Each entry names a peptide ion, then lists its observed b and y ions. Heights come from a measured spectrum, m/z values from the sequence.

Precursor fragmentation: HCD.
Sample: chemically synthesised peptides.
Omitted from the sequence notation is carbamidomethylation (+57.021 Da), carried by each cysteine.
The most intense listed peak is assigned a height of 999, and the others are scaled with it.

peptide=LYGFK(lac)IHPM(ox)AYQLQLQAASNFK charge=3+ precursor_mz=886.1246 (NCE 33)
147.113 317 y1
277.155 638 b2
294.181 417 y2
334.176 397 b3
408.224 283 y3
495.256 930 y4
566.293 647 y5
637.330 942 y6
681.361 127 b5
765.389 630 y7
863.435 205 y15^2
878.473 999 y8
931.504 220 b7
931.965 155 y16^2
988.507 235 y17^2
1006.532 667 y9
1119.616 380 y10
1182.096 222 b20^2
1190.609 570 y20^2
1247.674 191 y11
1409.692 260 b11
1481.775 118 y13
1537.751 119 b12
1725.863 324 y15

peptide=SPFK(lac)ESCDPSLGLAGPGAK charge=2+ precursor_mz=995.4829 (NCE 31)
147.113 705 y1
185.092 625 b2
218.150 183 y2
332.160 277 b3
372.224 381 y4
500.283 436 y6
532.277 337 b4
613.367 95 y7
660.792 52 b11^2
661.319 317 b5
670.388 396 y8
745.845 88 b13^2
748.351 87 b6
783.472 105 y9
809.875 57 b15^2
886.912 13 b17^2
967.557 999 y11
1082.584 174 y12
1458.689 45 y15
1715.795 15 b16

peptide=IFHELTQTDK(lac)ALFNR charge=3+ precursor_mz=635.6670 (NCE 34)
175.119 195 y1
261.160 32 b2
275.161 23 y4^2
289.162 155 y2
371.200 9 b6^2
398.219 173 b3
410.737 42 y6^2
435.229 12 b7^2
436.230 665 y3
527.261 314 b4
543.267 10 b9^2
549.314 818 y4
620.352 999 y5
640.345 216 b5
643.325 23 b10^2
741.393 117 b6
820.468 464 y6
869.452 113 b7
935.495 322 y7
970.499 32 b8
1036.542 203 y8
1085.526 195 b9
1164.601 14 y9
1285.642 28 b10
1356.679 29 b11

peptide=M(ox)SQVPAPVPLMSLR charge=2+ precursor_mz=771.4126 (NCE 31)
175.119 123 y1
235.075 139 b2
288.203 11 y2
363.133 568 b3
462.202 208 b4
492.289 22 y9^2
506.276 21 y4
540.815 8 y10^2
559.254 22 b5
619.360 7 y5
630.292 24 b6
654.379 36 y12^2
716.412 146 y6
815.481 10 y7
826.413 3 b8
912.534 177 y8
983.571 23 y9
1080.623 999 y10
1179.692 64 y11
1307.750 1 y12

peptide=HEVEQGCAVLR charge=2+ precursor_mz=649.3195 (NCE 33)
175.119 405 y1
267.109 716 b2
288.203 62 y2
366.177 155 b3
618.339 96 y5
675.361 202 y6
803.419 299 y7
932.462 444 y8
1031.530 999 y9
1160.573 559 y10

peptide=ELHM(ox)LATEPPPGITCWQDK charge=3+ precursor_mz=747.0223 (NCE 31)
147.113 699 y1
243.134 99 b2
262.140 192 y2
380.193 146 b3
390.198 115 y3
475.724 999 y7^2
519.750 55 b9^2
527.228 38 b4
552.761 37 y9^2
568.276 215 b10^2
576.278 61 y4
601.287 36 y10^2
640.312 155 b5
645.313 964 b12^2
649.814 54 y11^2
711.349 285 b6
764.859 33 y13^2
812.397 106 b7
832.395 11 b15^2
941.440 181 b8
1038.492 7 b9
1201.567 19 y10

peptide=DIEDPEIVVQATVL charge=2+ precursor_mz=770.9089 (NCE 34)
132.102 54 y1
229.118 999 b2
231.170 334 y2
358.161 223 b3
473.188 235 b4
570.241 58 b5
699.283 189 b6
812.367 365 b7
911.436 462 b8
1010.504 191 b9